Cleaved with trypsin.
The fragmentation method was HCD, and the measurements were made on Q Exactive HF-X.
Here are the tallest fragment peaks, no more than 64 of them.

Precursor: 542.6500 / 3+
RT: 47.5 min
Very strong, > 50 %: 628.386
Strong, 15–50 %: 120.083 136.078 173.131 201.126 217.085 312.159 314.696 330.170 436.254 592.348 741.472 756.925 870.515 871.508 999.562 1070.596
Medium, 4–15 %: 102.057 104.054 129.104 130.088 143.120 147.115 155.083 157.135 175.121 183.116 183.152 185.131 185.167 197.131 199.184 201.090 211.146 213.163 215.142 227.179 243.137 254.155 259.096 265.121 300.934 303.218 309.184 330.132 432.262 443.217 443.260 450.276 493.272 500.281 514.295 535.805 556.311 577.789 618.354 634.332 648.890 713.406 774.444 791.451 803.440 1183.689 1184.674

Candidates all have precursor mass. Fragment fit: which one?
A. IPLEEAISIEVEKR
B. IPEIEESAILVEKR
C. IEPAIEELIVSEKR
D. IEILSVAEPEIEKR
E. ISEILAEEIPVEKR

E, ISEILAEEIPVEKR.

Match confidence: near certain, 99%
Fragment assignments: 102.06: immonium E, 157.14: LA-CO internal, 173.13: a2, 175.12: y1, 183.12: b2-H2O, 183.15: IP-CO internal, 185.13: LA internal, 197.13: PV internal, 199.18: IL-CO internal, 201.09: AE internal, 201.13: b2, 211.15: IP internal, 215.14: EI-CO internal, 217.09: SE internal, 227.18: IL internal, 243.14: EI internal, 259.10: EE internal, 303.22: y2, 312.16: b3-H2O, 314.70: y5^2, 330.13: AEE internal, 330.17: b3, 432.26: y3, 443.22: LAEE internal, 443.26: b4, 500.28: y8^2, 535.81: y9^2, 592.35: y10^2, 628.39: y5, 648.89: y11^2, 713.41: y12^2, 741.47: y6, 756.93: y13^2, 870.52: y7, 999.56: y8, 1070.60: y9, 1183.69: y10